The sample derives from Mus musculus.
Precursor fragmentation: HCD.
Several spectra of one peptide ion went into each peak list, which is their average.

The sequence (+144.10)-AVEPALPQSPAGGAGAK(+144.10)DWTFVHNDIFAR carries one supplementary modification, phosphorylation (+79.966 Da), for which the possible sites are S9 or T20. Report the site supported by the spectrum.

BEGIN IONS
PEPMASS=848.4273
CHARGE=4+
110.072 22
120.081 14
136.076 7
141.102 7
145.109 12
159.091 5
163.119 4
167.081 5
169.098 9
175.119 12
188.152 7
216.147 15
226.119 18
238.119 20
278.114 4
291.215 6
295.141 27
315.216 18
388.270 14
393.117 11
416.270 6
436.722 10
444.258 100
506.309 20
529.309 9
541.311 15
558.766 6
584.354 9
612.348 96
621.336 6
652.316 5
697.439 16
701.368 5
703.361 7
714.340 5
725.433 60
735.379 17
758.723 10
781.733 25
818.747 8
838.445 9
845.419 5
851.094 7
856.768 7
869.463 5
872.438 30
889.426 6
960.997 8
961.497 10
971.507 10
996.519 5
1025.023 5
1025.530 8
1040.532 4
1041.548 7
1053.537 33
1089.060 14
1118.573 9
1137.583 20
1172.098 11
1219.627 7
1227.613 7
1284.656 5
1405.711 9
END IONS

So it is S9: (+144.10)-AVEPALPQS(+79.97)PAGGAGAK(+144.10)DWTFVHNDIFAR. What is seen for y18²⁺ at 1053.537, y19²⁺ at 1089.060 and y20²⁺ at 1137.583 fits S9 and does not fit T20.

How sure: 99%
Annotated peaks:
ion	m/z
imm. H	110.07
imm. F	120.08
internal-PA-CO	141.10
tag ion	145.11
imm. W	159.09
internal-PA	169.10
y1	175.12
a1	188.15
b1	216.15
internal-PQ	226.12
b2	315.22
internal-PQS(+79.97)	393.12
y7²⁺	436.72
b3	444.26
y4	506.31
b4	541.31
a5	584.35
b5	612.35
y5	621.34
a6	697.44
y11²⁺	703.36
b6	725.43
y6	735.38
y20³⁺	758.72
y7	872.44
y23³⁺	889.43
y15²⁺	961.00
y15²⁺ M+1	961.50
y8	971.51
y16²⁺	996.52
y17²⁺	1025.02
y17²⁺ M+1	1025.53
y18²⁺	1053.54
y19²⁺	1089.06
y9	1118.57
y20²⁺	1137.58
y21-H3PO4²⁺	1172.10
y10	1219.63
y23-H3PO4²⁺	1284.66
y11	1405.71